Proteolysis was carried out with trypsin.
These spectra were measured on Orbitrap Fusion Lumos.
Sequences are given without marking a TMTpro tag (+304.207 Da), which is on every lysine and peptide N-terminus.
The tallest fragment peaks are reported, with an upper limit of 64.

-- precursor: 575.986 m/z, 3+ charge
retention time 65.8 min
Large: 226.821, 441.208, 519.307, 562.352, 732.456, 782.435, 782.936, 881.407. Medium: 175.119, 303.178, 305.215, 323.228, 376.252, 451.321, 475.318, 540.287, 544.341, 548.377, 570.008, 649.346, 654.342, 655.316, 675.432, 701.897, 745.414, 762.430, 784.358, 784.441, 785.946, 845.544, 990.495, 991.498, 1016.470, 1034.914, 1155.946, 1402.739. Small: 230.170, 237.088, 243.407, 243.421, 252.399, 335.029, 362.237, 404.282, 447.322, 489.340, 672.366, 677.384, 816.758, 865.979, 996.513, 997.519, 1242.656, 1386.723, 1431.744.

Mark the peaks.
175.12 y1, 305.22 whole tag, 362.24 b1, 441.21 y7(2+), 447.32 a2, 475.32 b2, 540.29 y4, 544.34 b3-H2O, 562.35 b3, 655.32 y5, 675.43 b4, 732.46 b5, 784.36 y6, 845.54 b6, 881.41 y7

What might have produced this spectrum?
1. GLSLGLPEDHIDR, probability 99%